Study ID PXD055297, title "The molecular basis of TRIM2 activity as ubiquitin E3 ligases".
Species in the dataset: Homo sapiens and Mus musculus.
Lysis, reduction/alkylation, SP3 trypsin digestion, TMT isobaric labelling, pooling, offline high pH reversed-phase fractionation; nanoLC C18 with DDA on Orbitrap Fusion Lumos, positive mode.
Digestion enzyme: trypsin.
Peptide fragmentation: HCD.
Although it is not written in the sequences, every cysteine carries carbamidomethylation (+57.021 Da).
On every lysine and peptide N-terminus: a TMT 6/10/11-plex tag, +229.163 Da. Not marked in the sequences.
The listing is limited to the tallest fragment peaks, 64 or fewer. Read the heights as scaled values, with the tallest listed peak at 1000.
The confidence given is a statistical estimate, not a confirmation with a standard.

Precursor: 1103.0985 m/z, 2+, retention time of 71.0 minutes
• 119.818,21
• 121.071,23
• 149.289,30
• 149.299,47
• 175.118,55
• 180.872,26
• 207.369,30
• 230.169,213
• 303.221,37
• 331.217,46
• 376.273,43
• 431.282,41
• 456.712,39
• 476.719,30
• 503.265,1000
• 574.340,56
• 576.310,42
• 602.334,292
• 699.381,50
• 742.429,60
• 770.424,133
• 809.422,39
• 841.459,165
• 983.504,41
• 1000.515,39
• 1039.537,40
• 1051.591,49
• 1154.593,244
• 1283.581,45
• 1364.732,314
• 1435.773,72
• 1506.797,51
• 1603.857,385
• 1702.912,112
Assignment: TGDVPAAPLPGPPNITMATR - fairly high
Modifications: only the fixed ones
Chemical formula: C94[13C]4H162N25[15N]O29S
Monoisotopic mass: 2204.1826 Da
Mass error: -0.1 ppm
Intensity explained: 89%
Cleavages seen: 9 of 19
From protein: Serine/threonine-protein phosphatase 4 regulatory subunit 1 (Ppp4r1, Q8K2V1)
Taxon: Mus musculus
Observed mass: 2204.182 Da
Residues the ladder does not order: G2-D3, P8-L9, P10-G11, P12-T19
Annotation: y1 175.118, y9 1000.515, y11 1154.593, y13 1364.732, y14 1435.773, y15 1506.797, y16 1603.857, y17 1702.912, b1 331.217, b3 503.265, b4 602.334, b5 699.381, b6 770.424, b7 841.459, b9 1051.591, y9-NH3 983.504, y10-H2O 1039.537, a1 303.221, a4 574.340, a6 742.429, PGPPNI internal 576.310, intact tag 230.169